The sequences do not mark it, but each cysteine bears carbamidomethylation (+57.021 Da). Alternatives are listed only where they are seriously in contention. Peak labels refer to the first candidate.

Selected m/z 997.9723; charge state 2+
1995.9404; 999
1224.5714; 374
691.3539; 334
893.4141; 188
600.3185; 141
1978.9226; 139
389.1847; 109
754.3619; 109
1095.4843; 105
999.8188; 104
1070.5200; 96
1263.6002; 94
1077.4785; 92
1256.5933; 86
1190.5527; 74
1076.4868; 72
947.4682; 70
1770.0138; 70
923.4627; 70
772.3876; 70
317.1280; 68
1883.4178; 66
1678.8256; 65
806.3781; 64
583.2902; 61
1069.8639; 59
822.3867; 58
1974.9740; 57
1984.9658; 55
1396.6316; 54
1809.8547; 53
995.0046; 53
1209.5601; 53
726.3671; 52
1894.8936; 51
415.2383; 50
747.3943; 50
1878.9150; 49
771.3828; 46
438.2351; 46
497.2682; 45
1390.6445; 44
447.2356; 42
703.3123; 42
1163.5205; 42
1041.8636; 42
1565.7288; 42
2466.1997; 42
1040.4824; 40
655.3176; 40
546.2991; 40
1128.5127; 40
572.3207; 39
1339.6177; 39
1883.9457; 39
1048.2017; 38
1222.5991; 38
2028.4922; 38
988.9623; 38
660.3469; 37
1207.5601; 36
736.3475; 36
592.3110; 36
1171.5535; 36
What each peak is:
447.2356: y5
691.3539: y7
806.3781: y8
893.4141: y9
1040.4824: y10
1224.5714: y12
1565.7288: y16
1678.8256: y17
1809.8547: y18
317.1280: b3
600.3185: b6
771.3828: b8
583.2902: b6-NH3
754.3619: b8-NH3
1171.5535: b12-H2O
572.3207: a6
988.9623: p-H2O²⁺
415.2383: internal MLGL
ID: GQMLGLGNPSFSDPFTGGGR (prob. 0.99)
Mods: none
Chemical formula: C86H131N25O28S
Calculated mass: 1993.9316 Da
Mass error: -0.8 ppm
Explained intensity: 33%
Protein match: Phospholipase A-2-activating protein (PLAA, Q9Y263)
Taxon: Homo sapiens
Order not shown by the fragments: G1-Q2, G5-L6, G7-N8, P9-S10, P14-F15, T16-R20

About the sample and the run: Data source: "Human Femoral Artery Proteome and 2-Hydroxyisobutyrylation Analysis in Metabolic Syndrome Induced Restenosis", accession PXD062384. Sample organism: Homo sapiens. The proteins were cleaved with trypsin. Analysis was carried out on timsTOF Pro. Where isotope peaks gave a fragment's charge, it was converted to its singly charged m/z.